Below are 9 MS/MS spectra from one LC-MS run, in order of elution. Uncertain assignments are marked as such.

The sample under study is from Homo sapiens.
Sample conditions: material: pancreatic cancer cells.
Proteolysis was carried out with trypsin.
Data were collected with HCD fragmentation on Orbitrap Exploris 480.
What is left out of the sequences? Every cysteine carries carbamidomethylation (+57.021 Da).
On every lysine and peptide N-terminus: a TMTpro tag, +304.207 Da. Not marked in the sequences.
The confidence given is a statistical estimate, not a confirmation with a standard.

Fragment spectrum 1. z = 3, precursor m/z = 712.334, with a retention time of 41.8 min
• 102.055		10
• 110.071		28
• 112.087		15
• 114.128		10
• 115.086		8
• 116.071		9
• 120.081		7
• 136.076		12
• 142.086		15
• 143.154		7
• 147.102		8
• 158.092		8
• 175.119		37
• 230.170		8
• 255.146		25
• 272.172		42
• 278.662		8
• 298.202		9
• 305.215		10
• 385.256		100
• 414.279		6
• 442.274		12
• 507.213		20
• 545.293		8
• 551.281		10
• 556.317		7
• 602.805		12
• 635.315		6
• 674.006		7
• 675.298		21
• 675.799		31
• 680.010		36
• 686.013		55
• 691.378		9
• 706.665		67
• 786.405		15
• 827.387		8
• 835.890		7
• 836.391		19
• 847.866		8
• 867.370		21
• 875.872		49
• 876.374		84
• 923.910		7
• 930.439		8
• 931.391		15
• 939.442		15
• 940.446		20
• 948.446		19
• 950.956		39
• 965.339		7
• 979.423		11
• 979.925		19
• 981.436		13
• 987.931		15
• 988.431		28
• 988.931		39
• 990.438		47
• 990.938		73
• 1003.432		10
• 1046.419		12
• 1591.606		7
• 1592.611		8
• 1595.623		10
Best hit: HNTEFRDSTY[Phospho]DLPR (confident)
Matched intensity: 49%
Source protein: GRB2-associated-binding protein 2 (GAB2, Q9UQC2)
Position in protein: 257-270
Assignments:
175.119  y1
272.172  y2
385.256  y3
931.391  y7
1046.419  y8
675.298  y10++
442.274  b1
556.317  b2
278.662  b2++
786.405  b4
545.293  b6++
602.805  b7++
875.872  b11++
158.092  y1-NH3
255.146  y2-NH3
923.910  b12-NH3++
414.279  a1
706.665  p-NH3+++
102.055  immonium E
110.071  immonium H
112.087  immonium R-NH3
120.081  immonium F
136.076  immonium Y
305.215  cleaved tag
675.799  y10++ isotope
876.374  b11++ isotope

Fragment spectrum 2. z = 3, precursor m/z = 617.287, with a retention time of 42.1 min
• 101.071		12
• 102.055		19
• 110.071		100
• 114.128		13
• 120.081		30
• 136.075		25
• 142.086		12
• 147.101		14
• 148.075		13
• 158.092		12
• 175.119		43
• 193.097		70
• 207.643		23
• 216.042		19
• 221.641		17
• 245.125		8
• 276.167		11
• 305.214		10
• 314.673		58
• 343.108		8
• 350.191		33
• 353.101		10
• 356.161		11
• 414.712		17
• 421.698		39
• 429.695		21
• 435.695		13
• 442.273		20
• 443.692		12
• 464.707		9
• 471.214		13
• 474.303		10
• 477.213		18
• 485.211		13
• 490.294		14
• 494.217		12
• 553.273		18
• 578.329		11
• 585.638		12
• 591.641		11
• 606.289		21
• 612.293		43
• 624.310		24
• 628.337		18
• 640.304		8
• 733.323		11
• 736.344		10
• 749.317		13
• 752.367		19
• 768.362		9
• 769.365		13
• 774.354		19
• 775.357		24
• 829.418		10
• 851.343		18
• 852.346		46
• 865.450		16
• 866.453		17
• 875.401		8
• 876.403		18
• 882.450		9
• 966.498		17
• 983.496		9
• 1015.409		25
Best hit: HADAEM[Oxidation]TGY[Phospho]VVTR (confident)
Matched intensity: 37%
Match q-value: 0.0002
Source protein: Mitogen-activated protein kinase 13 (MAPK13, O15264)
Position in protein: 174-186
Assignments:
175.119  y1
276.167  y2
474.303  y4
774.354  y6
875.401  y7
442.273  b1
221.641  b1++
628.337  b3
314.673  b3++
350.191  b4++
414.712  b5++
158.092  y1-NH3
429.695  y7-NH3++
102.055  immonium E
110.071  immonium H
136.075  immonium Y
216.042  immonium Y(ph)
305.214  cleaved tag

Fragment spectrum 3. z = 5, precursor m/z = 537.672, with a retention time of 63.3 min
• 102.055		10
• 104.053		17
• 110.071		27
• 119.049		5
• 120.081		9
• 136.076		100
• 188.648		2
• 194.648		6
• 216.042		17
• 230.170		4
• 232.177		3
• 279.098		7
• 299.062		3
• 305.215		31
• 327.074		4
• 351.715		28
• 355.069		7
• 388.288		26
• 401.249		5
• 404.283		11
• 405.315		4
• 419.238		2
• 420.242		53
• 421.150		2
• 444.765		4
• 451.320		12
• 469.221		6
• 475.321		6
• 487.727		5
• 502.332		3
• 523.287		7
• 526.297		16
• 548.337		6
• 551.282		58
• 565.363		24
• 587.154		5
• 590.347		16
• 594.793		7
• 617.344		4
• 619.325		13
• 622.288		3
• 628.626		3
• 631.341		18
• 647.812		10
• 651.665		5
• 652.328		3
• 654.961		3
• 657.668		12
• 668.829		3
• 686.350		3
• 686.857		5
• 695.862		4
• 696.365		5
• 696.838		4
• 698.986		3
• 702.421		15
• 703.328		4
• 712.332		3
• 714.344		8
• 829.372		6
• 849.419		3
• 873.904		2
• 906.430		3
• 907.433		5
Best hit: DMYDKEY[Phospho]YSVHNK (likely) / DMYDKEYY[Phospho]SVHNK (unlikely)
Source protein: Hepatocyte growth factor receptor (MET, P08581)
Position in protein: 1228-1240
Assignments for the first candidate:
451.320  y1
565.363  y2
702.421  y3
351.715  y3++
401.249  y4++
444.765  y5++
526.297  y6++
647.812  y7++
712.332  y8++
619.325  y9+++
657.668  y10+++
420.242  b1
551.282  b2
714.344  b3
829.372  b4
631.341  b5++
695.862  b6++
548.337  y2-NH3
703.328  y8-H2O++
686.857  b6-H2O++
523.287  a2
686.350  a3
279.098  internal YD
102.055  immonium E
104.053  immonium M
110.071  immonium H
136.076  immonium Y
216.042  immonium Y(ph)
305.215  cleaved tag
696.365  b6++ isotope

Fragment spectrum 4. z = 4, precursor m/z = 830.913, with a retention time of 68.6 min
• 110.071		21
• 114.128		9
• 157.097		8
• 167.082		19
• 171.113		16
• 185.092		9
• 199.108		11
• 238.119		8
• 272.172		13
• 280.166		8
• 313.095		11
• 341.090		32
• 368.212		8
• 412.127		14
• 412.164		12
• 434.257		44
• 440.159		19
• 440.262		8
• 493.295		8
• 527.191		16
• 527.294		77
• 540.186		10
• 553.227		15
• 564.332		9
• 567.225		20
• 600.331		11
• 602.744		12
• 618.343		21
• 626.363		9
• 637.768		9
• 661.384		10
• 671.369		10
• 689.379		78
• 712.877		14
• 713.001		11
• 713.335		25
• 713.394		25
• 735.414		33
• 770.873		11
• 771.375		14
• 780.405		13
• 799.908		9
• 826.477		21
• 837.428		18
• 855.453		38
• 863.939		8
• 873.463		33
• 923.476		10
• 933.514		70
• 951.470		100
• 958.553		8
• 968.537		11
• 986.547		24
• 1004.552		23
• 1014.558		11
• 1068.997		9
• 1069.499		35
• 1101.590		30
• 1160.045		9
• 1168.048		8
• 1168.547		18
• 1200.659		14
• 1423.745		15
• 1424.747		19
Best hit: EPSAPSIPTPAY[Phospho]QSSPAGGHAPTPPTPAPR (probable)
Matched intensity: 47%
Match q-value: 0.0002
Source protein: Programmed cell death 6-interacting protein (PDCD6IP, Q8WUM4)
Position in protein: 716-745
Assignments:
272.172  y2
440.262  y4
735.414  y7
368.212  y7++
933.514  y9
1004.552  y10
1423.745  y15
1068.997  y21++
713.001  y21+++
1168.048  y23++
434.257  b1
618.343  b3
689.379  b4
873.463  b6
986.547  b7
600.331  b3-H2O
671.369  b4-H2O
855.453  b6-H2O
968.537  b7-H2O
661.384  a4
958.553  a7
412.127  internal PAY[Phospho]
540.186  internal PAY[Phospho]Q
110.071  immonium H
713.335  y21+++ isotope
1168.547  y23++ isotope
1424.747  y15 isotope

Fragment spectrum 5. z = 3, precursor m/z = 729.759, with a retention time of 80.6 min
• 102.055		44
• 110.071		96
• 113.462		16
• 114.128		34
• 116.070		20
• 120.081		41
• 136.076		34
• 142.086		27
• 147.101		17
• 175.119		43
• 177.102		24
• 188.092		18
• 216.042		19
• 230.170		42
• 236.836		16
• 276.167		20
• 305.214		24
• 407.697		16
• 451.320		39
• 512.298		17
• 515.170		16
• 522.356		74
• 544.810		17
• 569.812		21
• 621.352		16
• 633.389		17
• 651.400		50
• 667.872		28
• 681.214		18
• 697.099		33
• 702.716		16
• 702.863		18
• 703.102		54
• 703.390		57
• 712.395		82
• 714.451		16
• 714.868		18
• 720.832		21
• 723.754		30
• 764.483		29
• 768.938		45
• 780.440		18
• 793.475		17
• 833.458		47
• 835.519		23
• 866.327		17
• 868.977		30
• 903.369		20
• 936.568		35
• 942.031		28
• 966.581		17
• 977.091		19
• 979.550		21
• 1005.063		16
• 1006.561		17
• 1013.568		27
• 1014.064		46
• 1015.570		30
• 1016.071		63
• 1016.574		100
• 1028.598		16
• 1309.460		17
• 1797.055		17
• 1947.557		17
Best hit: Y[Phospho]KASITALEAK (confident)
Matched intensity: 39%
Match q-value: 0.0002
Source protein: Myosin-9 (MYH9, P35579)
Position in protein: 1805-1815
Assignments:
451.320  y1
522.356  y2
651.400  y3
764.483  y4
835.519  y5
936.568  y6
569.812  b4++
712.395  b7++
768.938  b8++
833.458  b9++
868.977  b10++
633.389  y3-H2O
667.872  b6-H2O++
703.390  b7-H2O++
697.099  p-H3PO4+++
723.754  p-H2O+++
102.055  immonium E
136.076  immonium Y
216.042  immonium Y(ph)
305.214  cleaved tag

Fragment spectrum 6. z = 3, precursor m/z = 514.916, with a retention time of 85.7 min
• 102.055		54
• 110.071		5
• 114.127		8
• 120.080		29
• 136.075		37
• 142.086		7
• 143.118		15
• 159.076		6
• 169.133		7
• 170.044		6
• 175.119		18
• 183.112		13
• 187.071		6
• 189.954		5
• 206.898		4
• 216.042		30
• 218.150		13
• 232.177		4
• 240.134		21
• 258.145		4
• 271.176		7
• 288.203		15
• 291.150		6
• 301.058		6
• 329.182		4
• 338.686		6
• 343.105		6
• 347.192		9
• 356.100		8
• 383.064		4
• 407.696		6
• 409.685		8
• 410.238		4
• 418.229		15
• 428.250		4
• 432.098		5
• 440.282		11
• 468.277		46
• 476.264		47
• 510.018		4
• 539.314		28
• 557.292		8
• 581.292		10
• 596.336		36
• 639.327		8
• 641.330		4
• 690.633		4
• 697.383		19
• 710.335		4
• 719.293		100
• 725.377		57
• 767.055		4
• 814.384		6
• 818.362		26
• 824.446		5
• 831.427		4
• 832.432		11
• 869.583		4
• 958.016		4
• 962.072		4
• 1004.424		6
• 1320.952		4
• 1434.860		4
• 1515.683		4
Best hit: YAGEVY[Phospho]GMIR (confident)
Matched intensity: 66%
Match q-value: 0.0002
Source protein: Phosphatidylinositol 4-kinase alpha (PI4KA, P42356)
Position in protein: 1149-1158
Assignments:
175.119  y1
288.203  y2
476.264  y4
719.293  y5
818.362  y6
409.685  y6++
1004.424  y8
468.277  b1
539.314  b2
596.336  b3
725.377  b4
824.446  b5
271.176  y2-NH3
440.282  a1
697.383  a4
159.076  internal GE-CO
187.071  internal GE
301.058  internal Y[Phospho]G
343.105  internal VY[Phospho]
432.098  internal Y[Phospho]GM
102.055  immonium E
136.075  immonium Y
216.042  immonium Y(ph)

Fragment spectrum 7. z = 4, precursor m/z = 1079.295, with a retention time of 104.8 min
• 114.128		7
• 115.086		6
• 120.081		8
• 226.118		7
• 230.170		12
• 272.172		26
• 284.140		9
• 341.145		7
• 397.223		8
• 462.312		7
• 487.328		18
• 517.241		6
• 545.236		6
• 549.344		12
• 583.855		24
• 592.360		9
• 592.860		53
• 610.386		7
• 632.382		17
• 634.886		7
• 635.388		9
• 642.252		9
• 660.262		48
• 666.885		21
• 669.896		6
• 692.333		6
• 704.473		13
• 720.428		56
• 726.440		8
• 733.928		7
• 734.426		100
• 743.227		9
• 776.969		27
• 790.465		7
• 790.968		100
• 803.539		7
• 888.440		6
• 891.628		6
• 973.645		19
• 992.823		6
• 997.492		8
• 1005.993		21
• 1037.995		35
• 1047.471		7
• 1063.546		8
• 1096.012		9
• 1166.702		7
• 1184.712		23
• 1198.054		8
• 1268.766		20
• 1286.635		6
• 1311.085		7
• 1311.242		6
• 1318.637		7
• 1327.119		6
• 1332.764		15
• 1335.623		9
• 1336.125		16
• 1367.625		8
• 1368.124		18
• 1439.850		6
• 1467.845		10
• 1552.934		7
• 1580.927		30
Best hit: KSVSSSPWLPQDGFDPSDY[Phospho]AEPM[Oxidation]DAVVKPR (probable)
Matched intensity: 75%
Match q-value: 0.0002
Source protein: Rho GTPase-activating protein 35 (ARHGAP35, Q9NRY4)
Position in protein: 1069-1098
Assignments:
272.172  y2
704.473  y3
803.539  y4
973.645  y6
487.328  y6++
1332.764  y9
666.885  y9++
888.440  y12++
1037.995  y15++
692.333  y15+++
1367.625  y21++
462.312  b3++
549.344  b5++
1184.712  b6
592.860  b6++
1467.845  b8
734.426  b8++
1580.927  b9
790.968  b9++
1268.766  y9-CH4SO
634.886  y9-CH4SO++
1005.993  y15-CH4SO++
1335.623  y21-CH4SO++
1166.702  b6-H2O
583.855  b6-H2O++
632.382  b7-H2O++
1439.850  a8
1552.934  a9
226.118  internal PQ
284.140  internal PW
341.145  internal PQD
397.223  internal PWL
545.236  internal PQDGF
660.262  internal PQDGFD
743.227  internal PSDY[Phospho]AE
120.081  immonium F
635.388  y9-CH4SO++ isotope
1336.125  y21-CH4SO++ isotope
1368.124  y21++ isotope

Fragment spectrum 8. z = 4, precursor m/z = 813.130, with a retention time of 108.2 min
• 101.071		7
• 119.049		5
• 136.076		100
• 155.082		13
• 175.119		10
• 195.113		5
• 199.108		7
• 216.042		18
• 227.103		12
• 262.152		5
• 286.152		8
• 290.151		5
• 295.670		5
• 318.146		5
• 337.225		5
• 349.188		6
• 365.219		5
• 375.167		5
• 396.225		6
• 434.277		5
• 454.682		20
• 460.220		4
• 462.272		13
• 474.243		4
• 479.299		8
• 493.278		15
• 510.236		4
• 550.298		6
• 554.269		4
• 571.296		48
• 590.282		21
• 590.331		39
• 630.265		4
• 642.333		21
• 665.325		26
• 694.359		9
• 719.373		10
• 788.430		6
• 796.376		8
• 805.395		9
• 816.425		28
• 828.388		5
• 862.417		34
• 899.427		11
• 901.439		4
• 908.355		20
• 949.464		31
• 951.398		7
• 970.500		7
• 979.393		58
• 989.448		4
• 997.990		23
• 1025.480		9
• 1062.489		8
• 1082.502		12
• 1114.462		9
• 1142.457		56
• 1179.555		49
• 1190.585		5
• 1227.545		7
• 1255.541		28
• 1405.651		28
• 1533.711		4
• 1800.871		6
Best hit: GGMDY[Phospho]AYIPPPGLQPEPGYGYAPNQGR (confident)
Matched intensity: 82%
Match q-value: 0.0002
Source protein: Lipoma-preferred partner (LPP, Q93052)
Position in protein: 269-295
Assignments:
175.119  y1
474.243  y4
571.296  y5
286.152  y5++
642.333  y6
805.395  y7
862.417  y8
1025.480  y9
1082.502  y10
1179.555  y11
590.282  y11++
1405.651  y13
1533.711  y14
1800.871  y17
949.464  y18++
997.990  y19++
550.298  b3
665.325  b4
908.355  b5
979.393  b6
1142.457  b7
1255.541  b8
554.269  y5-NH3
951.398  a6
1114.462  a7
1227.545  a8
155.082  internal PG
195.113  internal PP
199.108  internal PE-CO
227.103  internal PE
318.146  internal PGY
349.188  internal PPPG
365.219  internal PPGL
375.167  internal PGYG
396.225  internal PGLQ
462.272  internal PPPGL
493.278  internal PPGLQ
590.331  internal PPPGLQ
101.071  immonium Q
136.076  immonium Y
216.042  immonium Y(ph)

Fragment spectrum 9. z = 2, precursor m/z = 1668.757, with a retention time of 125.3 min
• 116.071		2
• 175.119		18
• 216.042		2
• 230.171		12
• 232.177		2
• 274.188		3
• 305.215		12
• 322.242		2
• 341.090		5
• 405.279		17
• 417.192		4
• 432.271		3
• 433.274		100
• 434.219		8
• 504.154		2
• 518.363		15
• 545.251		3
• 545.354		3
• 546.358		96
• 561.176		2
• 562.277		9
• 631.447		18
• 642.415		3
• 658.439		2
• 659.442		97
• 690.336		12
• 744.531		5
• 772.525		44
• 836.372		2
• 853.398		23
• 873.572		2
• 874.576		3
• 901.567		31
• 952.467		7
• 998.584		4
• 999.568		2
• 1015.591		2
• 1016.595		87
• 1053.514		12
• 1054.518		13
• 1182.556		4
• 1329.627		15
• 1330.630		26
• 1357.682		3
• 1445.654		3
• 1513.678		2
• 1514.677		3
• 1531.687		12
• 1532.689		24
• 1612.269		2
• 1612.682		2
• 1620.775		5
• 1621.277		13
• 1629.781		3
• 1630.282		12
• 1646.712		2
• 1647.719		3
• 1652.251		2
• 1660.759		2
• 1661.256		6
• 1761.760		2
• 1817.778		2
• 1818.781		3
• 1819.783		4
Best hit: QLIIEDPY[Phospho]YGNDSDFETVYQQCVR (possible) / QLIIEDPYY[Phospho]GNDSDFETVYQQCVR (unlikely)
Source protein: Low molecular weight phosphotyrosine protein phosphatase (ACP1, P24666)
Position in protein: 125-148
Assignments for the first candidate:
175.119  y1
274.188  y2
434.219  y3
562.277  y4
690.336  y5
853.398  y6
952.467  y7
1053.514  y8
1182.556  y9
1329.627  y10
1531.687  y12
1646.712  y13
1817.778  y15
433.274  b1
546.358  b2
659.442  b3
772.525  b4
901.567  b5
1016.595  b6
417.192  y3-NH3
545.251  y4-NH3
836.372  y6-NH3
1513.678  y12-H2O
642.415  b3-NH3
998.584  b6-H2O
999.568  b6-NH3
405.279  a1
518.363  a2
631.447  a3
744.531  a4
873.572  a5
341.090  internal PY[Phospho]
504.154  internal PY[Phospho]Y
561.176  internal PY[Phospho]YG
216.042  immonium Y(ph)
305.215  cleaved tag
1054.518  y8 isotope
1514.677  y12-H2O isotope
1647.719  y13 isotope
1818.781  y15 isotope
1819.783  y15 2nd isotope